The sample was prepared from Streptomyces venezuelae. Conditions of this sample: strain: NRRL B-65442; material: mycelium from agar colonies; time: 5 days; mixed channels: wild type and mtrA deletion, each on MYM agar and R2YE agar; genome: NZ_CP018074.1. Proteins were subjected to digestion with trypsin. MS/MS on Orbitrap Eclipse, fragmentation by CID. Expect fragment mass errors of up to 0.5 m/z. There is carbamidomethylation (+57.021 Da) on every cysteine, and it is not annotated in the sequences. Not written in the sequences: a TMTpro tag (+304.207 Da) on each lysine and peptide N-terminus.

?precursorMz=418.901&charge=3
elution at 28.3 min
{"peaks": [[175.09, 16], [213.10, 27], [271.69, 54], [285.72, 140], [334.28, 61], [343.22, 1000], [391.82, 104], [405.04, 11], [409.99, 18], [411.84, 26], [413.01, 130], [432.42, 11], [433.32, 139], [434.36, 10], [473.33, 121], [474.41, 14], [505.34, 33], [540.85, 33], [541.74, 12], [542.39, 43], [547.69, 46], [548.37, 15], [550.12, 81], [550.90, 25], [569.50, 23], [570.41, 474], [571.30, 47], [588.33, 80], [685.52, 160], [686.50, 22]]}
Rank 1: QHPDGGIAR [99%]
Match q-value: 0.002 | Protein match: Probable allantoicase (alc, A0A5P2BIQ0) | Taxon: Streptomyces venezuelae | Termini: one end was not made by the enzyme
Marked peaks: 285.72 is b2++ or y6-H2O++, 343.22 is y7++, 391.82 is b4++, 413.01 is prec-H2O+++, 433.32 is b1, 434.36 is b1 M+1, 473.33 is y5, 474.41 is y5 M+1, 505.34 is b7++, 540.85 is b8++, 542.39 is a2, 570.41 is b2, 588.33 is y6, 685.52 is y7, 686.50 is y7 M+1